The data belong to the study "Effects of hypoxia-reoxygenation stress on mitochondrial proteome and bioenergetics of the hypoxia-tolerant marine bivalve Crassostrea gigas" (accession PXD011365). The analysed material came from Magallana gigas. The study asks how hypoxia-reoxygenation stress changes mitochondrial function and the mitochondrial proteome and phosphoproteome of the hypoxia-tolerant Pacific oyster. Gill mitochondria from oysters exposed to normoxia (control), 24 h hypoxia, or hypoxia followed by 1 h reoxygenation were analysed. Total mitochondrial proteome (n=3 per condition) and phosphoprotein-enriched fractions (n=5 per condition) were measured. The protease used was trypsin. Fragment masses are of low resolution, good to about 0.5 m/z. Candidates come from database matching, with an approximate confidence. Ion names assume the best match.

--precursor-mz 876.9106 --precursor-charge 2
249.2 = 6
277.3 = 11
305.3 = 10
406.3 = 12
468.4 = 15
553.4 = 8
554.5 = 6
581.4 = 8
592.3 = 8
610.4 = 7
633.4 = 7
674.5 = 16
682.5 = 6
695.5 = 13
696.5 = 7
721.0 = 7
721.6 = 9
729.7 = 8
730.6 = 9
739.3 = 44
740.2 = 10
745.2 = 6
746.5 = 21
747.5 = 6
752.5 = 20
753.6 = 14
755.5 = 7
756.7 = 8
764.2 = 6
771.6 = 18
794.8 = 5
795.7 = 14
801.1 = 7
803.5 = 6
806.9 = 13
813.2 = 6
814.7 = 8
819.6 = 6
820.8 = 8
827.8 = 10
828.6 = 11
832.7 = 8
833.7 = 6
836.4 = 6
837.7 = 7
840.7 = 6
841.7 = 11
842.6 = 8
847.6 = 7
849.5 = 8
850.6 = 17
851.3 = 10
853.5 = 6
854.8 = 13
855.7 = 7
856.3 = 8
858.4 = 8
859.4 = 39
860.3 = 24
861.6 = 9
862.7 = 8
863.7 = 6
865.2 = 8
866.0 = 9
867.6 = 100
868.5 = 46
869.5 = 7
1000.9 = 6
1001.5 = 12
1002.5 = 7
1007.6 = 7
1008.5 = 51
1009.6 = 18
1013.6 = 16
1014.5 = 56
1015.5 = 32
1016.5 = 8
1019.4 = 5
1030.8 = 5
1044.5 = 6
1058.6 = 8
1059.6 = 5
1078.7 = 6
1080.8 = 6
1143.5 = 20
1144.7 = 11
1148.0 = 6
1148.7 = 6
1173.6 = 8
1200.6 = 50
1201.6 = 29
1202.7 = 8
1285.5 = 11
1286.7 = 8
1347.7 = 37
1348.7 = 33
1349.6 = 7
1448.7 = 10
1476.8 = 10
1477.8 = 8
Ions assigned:
305.3 y3+ +GTK
468.4 y4+ +Y
581.4 y5+ +L
695.5 y6+ +N
752.5 y7+ +G
867.6 y8+ +N[Deamidated]
1014.5 y9+ +F
1143.5 y10+ +E
1200.6 y11+ +G
1347.7 y12+ +F
674.5 y12++
1476.8 y13+ +E
795.7 y14++ +L
277.3 b2+ +YL
406.3 b3+ +E
553.4 b4+ +F
610.4 b5+ +G
739.3 b6+ +E
1001.5 b8+ +FN[Deamidated]
1058.6 b9+ +G
1285.5 b11+ +NL
1448.7 b12+ +Y
849.5 y8-H2O+
592.3 b5-H2O+
249.2 a2+
696.5 y6+ iso1
740.2 b6+ iso1
868.5 y8+ iso1
1002.5 b8+ iso1
1015.5 y9+ iso1
1059.6 b9+ iso1
1144.7 y10+ iso1
1201.6 y11+ iso1
1286.7 b11+ iso1
1348.7 y12+ iso1
1477.8 y13+ iso1
ID: YLEFGEFN[Deamidated]GNLYGTK
Confidence in the match: strong, 95%
Could also be: nothing close
Share of listed intensity explained: 53%
Bond coverage: 12 of 14